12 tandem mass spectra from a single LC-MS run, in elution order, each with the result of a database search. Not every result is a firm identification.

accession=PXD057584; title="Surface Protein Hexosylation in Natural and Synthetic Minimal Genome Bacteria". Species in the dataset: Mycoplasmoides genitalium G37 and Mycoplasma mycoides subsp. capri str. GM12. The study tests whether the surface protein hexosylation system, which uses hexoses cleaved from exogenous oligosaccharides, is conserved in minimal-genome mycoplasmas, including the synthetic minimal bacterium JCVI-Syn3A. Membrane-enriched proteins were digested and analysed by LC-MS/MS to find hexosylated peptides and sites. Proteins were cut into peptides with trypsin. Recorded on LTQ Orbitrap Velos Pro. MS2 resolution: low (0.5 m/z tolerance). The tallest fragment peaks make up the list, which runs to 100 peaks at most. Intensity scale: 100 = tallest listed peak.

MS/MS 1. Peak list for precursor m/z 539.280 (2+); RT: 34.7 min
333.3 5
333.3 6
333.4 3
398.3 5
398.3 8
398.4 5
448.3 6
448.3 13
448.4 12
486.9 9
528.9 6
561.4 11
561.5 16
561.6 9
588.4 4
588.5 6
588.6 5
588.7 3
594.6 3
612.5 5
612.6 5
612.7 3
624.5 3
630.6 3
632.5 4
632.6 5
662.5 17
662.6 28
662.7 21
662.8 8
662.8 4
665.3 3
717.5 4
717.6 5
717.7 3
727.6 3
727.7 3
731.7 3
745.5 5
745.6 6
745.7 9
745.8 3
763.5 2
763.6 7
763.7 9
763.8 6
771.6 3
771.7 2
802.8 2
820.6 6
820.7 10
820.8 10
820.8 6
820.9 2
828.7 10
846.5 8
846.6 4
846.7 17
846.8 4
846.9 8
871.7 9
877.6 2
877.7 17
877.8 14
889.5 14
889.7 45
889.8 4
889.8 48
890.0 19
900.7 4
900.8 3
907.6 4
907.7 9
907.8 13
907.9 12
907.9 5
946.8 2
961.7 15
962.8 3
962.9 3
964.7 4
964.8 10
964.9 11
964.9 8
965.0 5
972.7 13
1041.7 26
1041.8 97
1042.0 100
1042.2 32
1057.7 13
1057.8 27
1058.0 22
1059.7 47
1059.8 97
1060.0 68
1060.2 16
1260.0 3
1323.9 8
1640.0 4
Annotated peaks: 333.3 is y3, 448.3 is y4, 561.5 is y5, 662.6 is y6, 763.7 is y7, 820.7 is y8, 907.8 is y9, 964.9 is y10, 630.6 is b7, 745.7 is b8, 889.8 is y9-H2O, 946.8 is y10-H2O, 398.3 is b5-H2O, 612.6 is b7-H2O, 727.6 is b8-H2O, 717.6 is a8
First choice: IGSGTTLDSAR
Posterior probability: 90%
Modified residues: none; Cleavages seen: 8 of 10; Protein: L-lactate dehydrogenase (ldh, P62054); Residues: 145-155; Termini: one end was not made by the enzyme

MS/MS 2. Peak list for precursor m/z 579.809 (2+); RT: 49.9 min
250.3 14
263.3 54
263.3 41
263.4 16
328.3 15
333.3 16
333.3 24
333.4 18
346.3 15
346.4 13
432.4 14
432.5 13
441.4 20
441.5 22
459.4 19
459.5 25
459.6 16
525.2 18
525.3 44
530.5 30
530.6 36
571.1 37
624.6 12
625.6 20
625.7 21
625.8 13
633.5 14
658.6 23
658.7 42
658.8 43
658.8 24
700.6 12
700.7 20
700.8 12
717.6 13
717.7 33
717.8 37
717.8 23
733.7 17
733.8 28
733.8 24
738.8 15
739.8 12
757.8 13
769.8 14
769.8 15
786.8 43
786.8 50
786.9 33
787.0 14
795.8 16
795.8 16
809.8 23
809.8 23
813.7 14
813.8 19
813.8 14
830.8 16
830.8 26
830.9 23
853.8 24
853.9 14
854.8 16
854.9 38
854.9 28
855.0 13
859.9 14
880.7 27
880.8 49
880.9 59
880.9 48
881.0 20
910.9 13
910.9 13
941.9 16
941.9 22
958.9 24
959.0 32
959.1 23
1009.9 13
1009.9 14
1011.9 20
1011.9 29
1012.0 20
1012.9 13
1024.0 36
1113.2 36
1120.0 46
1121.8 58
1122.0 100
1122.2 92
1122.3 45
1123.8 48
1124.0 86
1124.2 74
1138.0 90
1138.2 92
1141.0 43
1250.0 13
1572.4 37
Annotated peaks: 346.3 is y3, 459.5 is y4, 530.6 is y5, 658.8 is y6, 786.8 is y7, 700.7 is b7, 813.8 is b8, 941.9 is b9, 441.5 is y4-H2O, 795.8 is b8-H2O, 571.1 is parent-H2O(2+)
First choice: SDGLQQALQAK
Posterior probability: 70%
Alternatives: another sequence or form (prob. 30%)

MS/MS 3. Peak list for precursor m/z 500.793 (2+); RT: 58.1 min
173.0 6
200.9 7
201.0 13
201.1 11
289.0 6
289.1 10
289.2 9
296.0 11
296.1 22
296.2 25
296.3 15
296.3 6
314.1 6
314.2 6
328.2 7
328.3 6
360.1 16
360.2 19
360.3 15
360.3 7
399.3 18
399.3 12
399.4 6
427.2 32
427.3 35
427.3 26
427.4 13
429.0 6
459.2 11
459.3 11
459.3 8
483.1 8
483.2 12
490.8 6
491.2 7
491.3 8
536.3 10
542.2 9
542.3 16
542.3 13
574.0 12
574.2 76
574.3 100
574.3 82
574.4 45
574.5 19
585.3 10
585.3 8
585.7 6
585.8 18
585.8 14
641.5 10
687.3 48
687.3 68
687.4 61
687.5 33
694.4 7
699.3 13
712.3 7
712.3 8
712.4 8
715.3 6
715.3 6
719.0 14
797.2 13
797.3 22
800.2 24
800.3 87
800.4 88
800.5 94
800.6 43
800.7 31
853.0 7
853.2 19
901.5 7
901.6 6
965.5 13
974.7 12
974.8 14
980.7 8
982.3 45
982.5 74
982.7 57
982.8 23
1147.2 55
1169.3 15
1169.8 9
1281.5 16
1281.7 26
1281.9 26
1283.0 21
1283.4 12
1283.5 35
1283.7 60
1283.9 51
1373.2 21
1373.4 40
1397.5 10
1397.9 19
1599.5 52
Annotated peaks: 289.1 is y2, 360.2 is y3, 459.3 is y4, 574.3 is y5, 687.3 is y6, 800.5 is y7, 901.5 is y8, 201.0 is b2, 314.1 is b3, 427.3 is b4, 542.3 is b5, 641.5 is b6, 712.3 is b7, 296.2 is b3-H2O, 694.4 is b7-H2O, 173.0 is a2
First choice: VTLIDVANR
Posterior probability: 90%
Modified residues: none; Cleavages seen: 7 of 8; Protein: NADH oxidase (TS59_0297, A0AAE2EHJ7); Residues: 175-183; Termini: one end was not made by the enzyme

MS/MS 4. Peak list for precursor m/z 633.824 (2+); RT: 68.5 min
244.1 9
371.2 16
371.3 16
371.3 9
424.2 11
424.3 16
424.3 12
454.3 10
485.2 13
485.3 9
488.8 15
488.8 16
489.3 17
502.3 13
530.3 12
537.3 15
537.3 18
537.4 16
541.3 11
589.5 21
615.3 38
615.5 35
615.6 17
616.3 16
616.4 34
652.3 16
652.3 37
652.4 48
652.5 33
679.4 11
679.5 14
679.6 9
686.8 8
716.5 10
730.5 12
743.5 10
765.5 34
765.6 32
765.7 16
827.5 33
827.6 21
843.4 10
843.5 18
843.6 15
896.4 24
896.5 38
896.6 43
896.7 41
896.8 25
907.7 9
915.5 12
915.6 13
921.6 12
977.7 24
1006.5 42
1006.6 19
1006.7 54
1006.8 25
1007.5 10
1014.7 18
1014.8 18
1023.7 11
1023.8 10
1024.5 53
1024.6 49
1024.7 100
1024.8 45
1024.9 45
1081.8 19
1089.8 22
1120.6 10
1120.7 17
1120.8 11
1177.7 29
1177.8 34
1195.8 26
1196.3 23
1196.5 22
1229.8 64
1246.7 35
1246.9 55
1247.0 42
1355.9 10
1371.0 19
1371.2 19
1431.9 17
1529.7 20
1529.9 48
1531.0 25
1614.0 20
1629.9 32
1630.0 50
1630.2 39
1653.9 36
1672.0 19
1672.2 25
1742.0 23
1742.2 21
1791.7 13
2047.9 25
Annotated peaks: 424.3 is y3, 537.3 is y4, 652.4 is y5, 765.5 is y6, 896.6 is y7, 1024.7 is y8, 371.3 is b3, 502.3 is b4, 615.3 is b5, 730.5 is b6, 843.5 is b7, 1006.7 is b8, 1120.7 is b9, 485.2 is b4-NH3
First choice: LEQMLDLYNK
Posterior probability: 90%
Modified residues: none; Cleavages seen: 8 of 9; Protein: Adenylate kinase (adk, Q6MSP5); Residues: 94-103; Termini: one end was not made by the enzyme

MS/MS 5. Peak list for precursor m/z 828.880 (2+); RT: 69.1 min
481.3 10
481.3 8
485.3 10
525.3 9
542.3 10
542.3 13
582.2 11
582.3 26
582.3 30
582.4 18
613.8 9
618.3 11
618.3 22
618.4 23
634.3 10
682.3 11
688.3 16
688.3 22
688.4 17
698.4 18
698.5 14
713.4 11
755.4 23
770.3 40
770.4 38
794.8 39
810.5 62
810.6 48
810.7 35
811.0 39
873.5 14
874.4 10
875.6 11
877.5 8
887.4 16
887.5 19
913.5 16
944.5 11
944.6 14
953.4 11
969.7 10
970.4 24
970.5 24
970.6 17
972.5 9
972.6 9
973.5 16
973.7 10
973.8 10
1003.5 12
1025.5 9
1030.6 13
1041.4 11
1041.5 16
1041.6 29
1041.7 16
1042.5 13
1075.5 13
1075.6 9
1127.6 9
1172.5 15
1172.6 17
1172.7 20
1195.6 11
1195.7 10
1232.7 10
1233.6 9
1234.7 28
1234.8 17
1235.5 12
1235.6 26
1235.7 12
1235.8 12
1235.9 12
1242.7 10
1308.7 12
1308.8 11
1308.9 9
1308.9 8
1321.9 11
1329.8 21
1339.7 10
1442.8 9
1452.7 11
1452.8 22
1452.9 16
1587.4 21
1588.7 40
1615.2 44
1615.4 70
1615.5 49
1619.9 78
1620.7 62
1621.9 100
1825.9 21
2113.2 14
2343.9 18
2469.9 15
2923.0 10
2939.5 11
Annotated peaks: 481.3 is y4, 582.3 is y5, 713.4 is y6, 770.3 is y7, 970.4 is y9, 1041.6 is y10, 1172.7 is y11, 485.3 is b4, 887.5 is b8, 944.6 is b9, 1075.5 is b10, 634.3 is y12-H2O(2+)
First choice: LEEIMAEAGMTNYGK
Posterior probability: 65%
Alternatives: another sequence or form (prob. 35%)

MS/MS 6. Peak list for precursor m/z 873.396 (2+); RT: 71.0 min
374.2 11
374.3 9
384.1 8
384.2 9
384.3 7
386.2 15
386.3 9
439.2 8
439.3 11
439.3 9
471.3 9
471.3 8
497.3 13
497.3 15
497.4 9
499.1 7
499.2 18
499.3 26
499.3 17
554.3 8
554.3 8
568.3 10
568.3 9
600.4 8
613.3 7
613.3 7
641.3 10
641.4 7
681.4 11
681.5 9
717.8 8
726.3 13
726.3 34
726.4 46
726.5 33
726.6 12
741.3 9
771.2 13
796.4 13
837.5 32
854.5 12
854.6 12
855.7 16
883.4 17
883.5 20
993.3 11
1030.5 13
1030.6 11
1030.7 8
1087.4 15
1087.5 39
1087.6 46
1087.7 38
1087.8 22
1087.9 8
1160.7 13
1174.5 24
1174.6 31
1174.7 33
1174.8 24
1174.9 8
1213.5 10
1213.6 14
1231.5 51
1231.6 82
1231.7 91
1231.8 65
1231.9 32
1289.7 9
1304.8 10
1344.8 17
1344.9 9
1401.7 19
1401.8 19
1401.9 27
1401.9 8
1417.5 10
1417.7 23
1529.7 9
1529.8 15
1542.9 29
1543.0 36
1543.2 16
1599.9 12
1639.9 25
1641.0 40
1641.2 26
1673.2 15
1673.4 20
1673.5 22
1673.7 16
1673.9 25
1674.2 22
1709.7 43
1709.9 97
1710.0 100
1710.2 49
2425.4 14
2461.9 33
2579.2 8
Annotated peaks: 439.3 is y3, 568.3 is y4, 681.4 is y5, 796.4 is y6, 883.5 is y7, 1030.5 is y8, 1087.6 is y9, 1174.7 is y10, 1231.7 is y11, 1344.8 is y12, 1401.9 is y13, 1529.8 is y15, 1599.9 is b16, 1213.6 is y11-H2O, 384.2 is b5-H2O, 497.3 is b6-H2O, 554.3 is b7-H2O, 641.3 is b8-H2O, 1160.7 is b13-H2O, 1289.7 is b14-H2O, 374.2 is a5
First choice: ESGAGLGSGFSDLEYEK
Posterior probability: 90%
Modified residues: none; Cleavages seen: 13 of 16; Protein: Alanine dehydrogenase (ald, A0AAE2JTL9); Residues: 36-52; Termini: one end was not made by the enzyme

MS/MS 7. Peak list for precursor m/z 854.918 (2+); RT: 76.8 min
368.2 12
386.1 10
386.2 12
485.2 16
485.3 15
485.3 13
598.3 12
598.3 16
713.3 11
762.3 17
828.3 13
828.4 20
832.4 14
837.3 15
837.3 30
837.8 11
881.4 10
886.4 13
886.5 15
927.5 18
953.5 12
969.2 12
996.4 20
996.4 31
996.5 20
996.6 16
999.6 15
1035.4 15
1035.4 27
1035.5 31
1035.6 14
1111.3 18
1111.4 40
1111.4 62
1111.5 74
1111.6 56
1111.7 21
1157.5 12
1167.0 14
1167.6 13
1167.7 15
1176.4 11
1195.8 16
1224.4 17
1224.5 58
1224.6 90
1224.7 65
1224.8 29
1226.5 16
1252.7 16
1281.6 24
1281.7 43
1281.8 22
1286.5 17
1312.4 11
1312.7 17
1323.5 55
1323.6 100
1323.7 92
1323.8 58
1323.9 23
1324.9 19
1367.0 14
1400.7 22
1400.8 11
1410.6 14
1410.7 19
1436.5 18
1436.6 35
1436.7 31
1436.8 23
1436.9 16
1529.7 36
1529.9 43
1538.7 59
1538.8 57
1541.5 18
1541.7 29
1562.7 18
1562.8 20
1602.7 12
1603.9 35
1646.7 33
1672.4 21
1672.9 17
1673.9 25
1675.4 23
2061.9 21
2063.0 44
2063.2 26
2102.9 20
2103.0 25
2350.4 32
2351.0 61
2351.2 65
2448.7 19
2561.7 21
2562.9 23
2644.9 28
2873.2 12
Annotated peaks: 881.4 is y7, 996.4 is y8, 1111.5 is y9, 1224.6 is y10, 1323.6 is y11, 1436.6 is y12, 386.2 is b3, 485.2 is b4, 598.3 is b5, 713.3 is b6, 828.4 is b7, 927.5 is b8, 1157.5 is b10, 1286.5 is b11, 1562.8 is b13, 368.2 is b3-H2O
First choice: [+57.0215]-NTIVLDDVDDEYIK
Posterior probability: 40%
Alternatives: another sequence or form (prob. 60%)

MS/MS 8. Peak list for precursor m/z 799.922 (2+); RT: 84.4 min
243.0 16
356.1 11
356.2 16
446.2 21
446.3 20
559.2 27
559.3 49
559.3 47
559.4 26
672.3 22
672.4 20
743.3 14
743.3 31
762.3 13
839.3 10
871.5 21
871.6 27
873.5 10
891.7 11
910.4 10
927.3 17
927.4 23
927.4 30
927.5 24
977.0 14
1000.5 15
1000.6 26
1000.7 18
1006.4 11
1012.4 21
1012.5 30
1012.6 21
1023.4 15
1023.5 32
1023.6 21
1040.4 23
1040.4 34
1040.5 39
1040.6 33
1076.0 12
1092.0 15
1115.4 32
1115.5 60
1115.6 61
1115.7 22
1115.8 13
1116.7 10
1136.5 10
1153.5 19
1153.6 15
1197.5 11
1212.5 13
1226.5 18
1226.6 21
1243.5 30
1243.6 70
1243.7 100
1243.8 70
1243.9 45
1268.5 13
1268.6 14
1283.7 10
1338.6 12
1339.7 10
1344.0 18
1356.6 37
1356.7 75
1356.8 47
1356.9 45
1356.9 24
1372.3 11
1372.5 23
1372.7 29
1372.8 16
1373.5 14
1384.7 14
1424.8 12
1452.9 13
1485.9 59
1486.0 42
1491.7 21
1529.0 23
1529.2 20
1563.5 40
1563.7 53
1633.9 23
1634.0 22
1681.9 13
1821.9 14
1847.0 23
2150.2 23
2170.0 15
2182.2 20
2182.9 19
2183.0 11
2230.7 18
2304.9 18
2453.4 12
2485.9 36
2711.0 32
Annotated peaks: 446.2 is y4, 559.3 is y5, 672.3 is y6, 743.3 is y7, 871.6 is y8, 1000.6 is y9, 1115.6 is y10, 1243.7 is y11, 1356.7 is y12, 243.0 is b2, 356.2 is b3, 927.4 is b8, 1040.5 is b9, 1153.5 is b10, 1268.6 is b11, 1452.9 is b13, 1226.6 is y11-NH3, 839.3 is b7-NH3, 910.4 is b8-NH3, 1023.5 is b9-NH3, 1136.5 is b10-NH3, 1424.8 is a13
First choice: [+57.0215]-GQIQDEQAILDAIK
Posterior probability: 80%
Alternatives: another sequence or form (prob. 20%)

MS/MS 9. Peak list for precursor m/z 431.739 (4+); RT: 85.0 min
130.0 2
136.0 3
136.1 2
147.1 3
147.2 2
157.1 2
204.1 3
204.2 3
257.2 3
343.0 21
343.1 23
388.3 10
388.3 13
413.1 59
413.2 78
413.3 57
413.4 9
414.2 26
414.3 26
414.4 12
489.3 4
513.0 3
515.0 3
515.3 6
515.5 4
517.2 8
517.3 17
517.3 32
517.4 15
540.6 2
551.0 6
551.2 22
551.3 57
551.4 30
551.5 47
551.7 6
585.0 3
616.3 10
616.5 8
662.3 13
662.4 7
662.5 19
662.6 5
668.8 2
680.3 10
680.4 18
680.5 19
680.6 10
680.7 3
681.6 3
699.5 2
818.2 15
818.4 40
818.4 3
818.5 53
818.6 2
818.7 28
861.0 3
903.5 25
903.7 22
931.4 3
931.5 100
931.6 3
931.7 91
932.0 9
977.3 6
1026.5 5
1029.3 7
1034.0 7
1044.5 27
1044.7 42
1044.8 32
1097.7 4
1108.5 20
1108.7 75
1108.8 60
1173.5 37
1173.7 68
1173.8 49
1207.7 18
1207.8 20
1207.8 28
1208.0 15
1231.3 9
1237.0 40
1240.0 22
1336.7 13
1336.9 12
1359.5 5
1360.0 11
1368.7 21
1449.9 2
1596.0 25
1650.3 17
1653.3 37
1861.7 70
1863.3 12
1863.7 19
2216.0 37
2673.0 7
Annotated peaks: 147.1 is y1, 388.3 is y3, 551.3 is y4, 680.5 is y5, 1108.7 is y9, 1207.8 is y10, 517.3 is b4, 616.3 is b5, 818.5 is b7, 931.5 is b8, 1044.7 is b9, 1173.7 is b10, 1336.7 is b11, 1449.9 is b12, 662.5 is y5-H2O, 489.3 is a4, 136.0 is immonium Y
First choice: HIEHVSDLLEYLKK
Posterior probability: 90%
Modified residues: none; Cleavages seen: 9 of 13; Protein: thioredoxin-dependent peroxiredoxin (TS59_0054, A0AAE2EJN1); Residues: 134-147; Termini: one end was not made by the enzyme

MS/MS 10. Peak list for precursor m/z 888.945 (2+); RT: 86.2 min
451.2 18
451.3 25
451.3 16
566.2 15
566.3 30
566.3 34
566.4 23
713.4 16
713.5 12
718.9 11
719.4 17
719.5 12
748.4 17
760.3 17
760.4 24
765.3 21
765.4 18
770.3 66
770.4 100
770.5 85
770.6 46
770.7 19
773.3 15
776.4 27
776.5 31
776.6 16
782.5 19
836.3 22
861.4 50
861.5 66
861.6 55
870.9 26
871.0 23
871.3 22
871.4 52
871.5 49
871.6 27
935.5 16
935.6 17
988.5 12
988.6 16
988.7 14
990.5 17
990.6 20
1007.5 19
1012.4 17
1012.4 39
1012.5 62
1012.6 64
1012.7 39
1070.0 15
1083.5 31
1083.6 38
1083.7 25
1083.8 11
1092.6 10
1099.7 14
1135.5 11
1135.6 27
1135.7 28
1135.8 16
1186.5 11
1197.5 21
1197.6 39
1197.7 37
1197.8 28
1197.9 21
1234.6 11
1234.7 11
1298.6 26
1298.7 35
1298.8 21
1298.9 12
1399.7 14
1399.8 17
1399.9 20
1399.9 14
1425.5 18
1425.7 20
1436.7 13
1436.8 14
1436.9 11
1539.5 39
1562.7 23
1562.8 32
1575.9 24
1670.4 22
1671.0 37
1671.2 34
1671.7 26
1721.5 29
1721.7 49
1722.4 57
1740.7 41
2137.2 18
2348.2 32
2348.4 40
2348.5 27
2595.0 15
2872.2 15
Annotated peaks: 451.3 is y3, 566.3 is y4, 713.4 is y5, 770.4 is y6, 1012.6 is y8, 1083.6 is y9, 1197.6 is y10, 1298.7 is y11, 1399.9 is y12, 1562.8 is y13, 765.3 is b7, 1007.5 is b9, 748.4 is b7-NH3, 990.6 is b9-NH3
First choice: ITYTTNAELGFDYLR
Posterior probability: 90%
Modified residues: none; Cleavages seen: 10 of 14; Protein: Protein translocase subunit SecA (secA, Q6MUE3); Residues: 164-178; Termini: one end was not made by the enzyme

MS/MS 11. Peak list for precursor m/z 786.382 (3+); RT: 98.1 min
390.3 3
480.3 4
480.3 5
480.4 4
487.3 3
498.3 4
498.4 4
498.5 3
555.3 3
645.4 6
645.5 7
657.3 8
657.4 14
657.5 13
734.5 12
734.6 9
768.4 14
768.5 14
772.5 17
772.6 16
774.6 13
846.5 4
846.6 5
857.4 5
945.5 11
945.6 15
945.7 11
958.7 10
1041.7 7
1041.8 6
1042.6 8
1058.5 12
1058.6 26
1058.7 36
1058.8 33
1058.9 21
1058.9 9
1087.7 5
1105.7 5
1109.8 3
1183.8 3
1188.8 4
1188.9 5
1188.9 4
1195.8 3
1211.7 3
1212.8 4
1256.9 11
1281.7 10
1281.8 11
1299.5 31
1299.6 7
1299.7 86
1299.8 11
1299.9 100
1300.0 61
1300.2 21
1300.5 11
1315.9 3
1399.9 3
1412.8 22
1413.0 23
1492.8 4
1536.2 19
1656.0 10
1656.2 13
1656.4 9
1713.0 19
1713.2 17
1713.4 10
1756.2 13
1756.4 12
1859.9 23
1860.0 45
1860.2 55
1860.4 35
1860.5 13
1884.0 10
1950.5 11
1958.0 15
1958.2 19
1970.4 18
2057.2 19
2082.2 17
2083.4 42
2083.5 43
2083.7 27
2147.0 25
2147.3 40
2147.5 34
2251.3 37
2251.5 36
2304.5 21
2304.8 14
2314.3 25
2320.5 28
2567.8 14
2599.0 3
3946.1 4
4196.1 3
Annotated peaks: 487.3 is y5, 657.4 is y7, 772.5 is y8, 958.7 is y9, 1087.7 is y10, 1299.9 is y12, 1413.0 is y13, 1713.0 is y16, 1860.2 is y17, 498.4 is b5, 645.5 is b6, 774.6 is b7, 945.6 is b9, 1058.7 is b10, 1399.9 is b13, 2057.2 is b19, 1281.7 is y12-H2O, 480.4 is b5-H2O, 1041.7 is b10-NH3
First choice: VSPTIFEGNIPDEWDGLDAGPK
Posterior probability: 90%
Modified residues: none; Cleavages seen: 11 of 21; Protein: Phosphoglycerate kinase (pgk, P62415); Residues: 285-306; Termini: one end was not made by the enzyme

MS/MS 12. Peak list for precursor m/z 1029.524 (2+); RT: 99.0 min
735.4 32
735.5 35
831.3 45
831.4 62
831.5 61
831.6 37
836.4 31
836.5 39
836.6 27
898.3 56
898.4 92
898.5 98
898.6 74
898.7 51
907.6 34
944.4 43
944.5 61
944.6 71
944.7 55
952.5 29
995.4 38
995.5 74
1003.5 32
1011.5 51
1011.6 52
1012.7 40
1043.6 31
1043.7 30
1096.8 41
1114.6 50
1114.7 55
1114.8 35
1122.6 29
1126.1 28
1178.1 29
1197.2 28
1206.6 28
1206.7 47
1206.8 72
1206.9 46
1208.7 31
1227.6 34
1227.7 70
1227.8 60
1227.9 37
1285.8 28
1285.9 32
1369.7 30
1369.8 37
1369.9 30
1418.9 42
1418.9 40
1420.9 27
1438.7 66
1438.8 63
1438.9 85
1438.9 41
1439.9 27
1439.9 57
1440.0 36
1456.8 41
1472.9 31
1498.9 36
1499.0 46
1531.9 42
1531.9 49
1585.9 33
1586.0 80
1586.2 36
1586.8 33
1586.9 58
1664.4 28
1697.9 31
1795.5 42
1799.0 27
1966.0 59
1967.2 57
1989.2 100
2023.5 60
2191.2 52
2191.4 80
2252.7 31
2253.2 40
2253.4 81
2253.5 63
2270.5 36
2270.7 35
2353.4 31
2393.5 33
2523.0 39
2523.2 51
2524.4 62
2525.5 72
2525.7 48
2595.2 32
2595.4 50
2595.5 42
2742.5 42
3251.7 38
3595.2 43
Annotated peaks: 831.4 is y7, 944.6 is y8, 1043.6 is y9, 1206.8 is y10, 1369.8 is y11, 1499.0 is y12, 1114.7 is b9, 1227.7 is b10, 1456.8 is b12, 1697.9 is b14, 1438.8 is b12-H2O
First choice: FLEGIEYYVLNDQIVN[+0.9840]K
Posterior probability: 55%
Alternatives: FLEGIEYYVLNDQ[+0.9840]IVNK (prob. 10%); another sequence or form (prob. 35%)
Localization is not certain.